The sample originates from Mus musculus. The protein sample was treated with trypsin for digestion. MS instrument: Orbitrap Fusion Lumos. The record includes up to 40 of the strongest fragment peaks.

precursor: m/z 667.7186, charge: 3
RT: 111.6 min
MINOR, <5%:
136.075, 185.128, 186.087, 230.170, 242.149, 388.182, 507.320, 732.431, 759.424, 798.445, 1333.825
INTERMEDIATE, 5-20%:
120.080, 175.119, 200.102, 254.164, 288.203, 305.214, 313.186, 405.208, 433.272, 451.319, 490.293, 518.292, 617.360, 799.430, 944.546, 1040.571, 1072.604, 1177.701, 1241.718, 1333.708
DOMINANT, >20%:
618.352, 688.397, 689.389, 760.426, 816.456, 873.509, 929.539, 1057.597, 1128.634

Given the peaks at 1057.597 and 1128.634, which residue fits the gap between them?
Here the gap is 71.037, a match for alanine (A) with its residue mass of 71.037.

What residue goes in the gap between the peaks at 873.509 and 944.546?
The residue mass of alanine (A) is 71.037, which matches the gap of 71.037.

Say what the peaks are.
175.119 -> y1 +R | 405.208 -> y3 +TE | 518.292 -> y4 +L | 617.360 -> y5 +V | 688.397 -> y6 +A | 816.456 -> y7 +Q | 929.539 -> y8 +L | 1057.597 -> y9 +Q | 1128.634 -> y10 +A | 1241.718 -> y11 +L | 433.272 -> b1 +[+304.2071]-Q | 490.293 -> b2 +G | 618.352 -> b3 +Q | 689.389 -> b4 +A | 760.426 -> b5 +A | 873.509 -> b6 +L | 944.546 -> b7 +A | 1072.604 -> b8 +Q | 388.182 -> y3-17 | 798.445 -> y7-18 | 799.430 -> y7-17 | 1040.571 -> y9-17 | 732.431 -> a5 | 185.128 -> internal AL | 186.087 -> internal GQ | 200.102 -> internal QA | 242.149 -> internal QL | 313.186 -> internal LAQ | 305.214 -> intact tag

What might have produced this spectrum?
[+304.2071]-QGQAALAQLQAVLTER
Probability correct: 0.99